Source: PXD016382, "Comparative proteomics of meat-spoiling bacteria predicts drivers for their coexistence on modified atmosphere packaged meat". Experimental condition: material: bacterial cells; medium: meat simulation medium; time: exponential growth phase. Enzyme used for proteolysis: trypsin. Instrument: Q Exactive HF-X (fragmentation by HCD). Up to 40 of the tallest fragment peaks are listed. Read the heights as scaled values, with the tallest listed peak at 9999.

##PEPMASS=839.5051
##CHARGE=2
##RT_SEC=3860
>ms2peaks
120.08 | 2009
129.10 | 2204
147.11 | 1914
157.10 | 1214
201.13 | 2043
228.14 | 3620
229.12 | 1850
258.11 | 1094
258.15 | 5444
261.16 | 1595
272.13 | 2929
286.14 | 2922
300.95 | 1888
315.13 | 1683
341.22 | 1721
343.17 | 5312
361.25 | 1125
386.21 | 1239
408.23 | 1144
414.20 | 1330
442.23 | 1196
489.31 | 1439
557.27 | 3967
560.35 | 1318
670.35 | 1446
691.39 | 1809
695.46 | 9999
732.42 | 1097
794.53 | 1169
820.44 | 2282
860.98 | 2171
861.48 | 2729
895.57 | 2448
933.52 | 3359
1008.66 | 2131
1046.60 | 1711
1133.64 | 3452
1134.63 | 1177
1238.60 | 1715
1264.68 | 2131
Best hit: [Carbamidomethyl]-DIGVDIITVPPAIIGK
P(correct): 0.75
Precursor neutral mass: 1676.996 Da
Annotation: 129.10 y1-H2O | 147.11 y1 | 258.15 a2 | 272.13 int(GVD) | 286.14 b2 | 343.17 b3 | 442.23 b4 | 557.27 b5 | 670.35 b6 | 695.46 y7 | 794.53 y8 | 895.57 y9 | 1008.66 y10